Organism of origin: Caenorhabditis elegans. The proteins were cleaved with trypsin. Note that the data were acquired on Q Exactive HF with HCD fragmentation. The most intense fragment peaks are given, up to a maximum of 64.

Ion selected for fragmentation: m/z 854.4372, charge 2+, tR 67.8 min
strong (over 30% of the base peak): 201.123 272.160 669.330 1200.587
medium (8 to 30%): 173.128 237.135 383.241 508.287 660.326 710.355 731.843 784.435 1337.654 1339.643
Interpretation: TVAVHSDVDSNSLHVK
Reliability: 99%
Other possibilities: -
PTMs: none | Elemental formula: C72H118N22O26 | Calculated mass: 1706.8588 Da | Precursor mass error: +0.6 ppm | Explained intensity: 96% | Bonds covered: 8 of 15 | Protein match: Propionyl-CoA carboxylase alpha chain, mitochondrial (pcca-1, Q19842) | Residues: 75-90 | Organism: Caenorhabditis elegans | Order not shown by the fragments: T1-V2, S6-D7, V8-D9, S10-L13, V15-K16
Marked peaks:
ion	m/z
b3	272.160
y12++	669.330
y11	1200.587
b2	201.123
y12	1337.654
int. VH	237.135
b5	508.287
y3	383.241
a2	173.128
b7	710.355
y7	784.435
y12-H2O++	660.326
b14++	731.843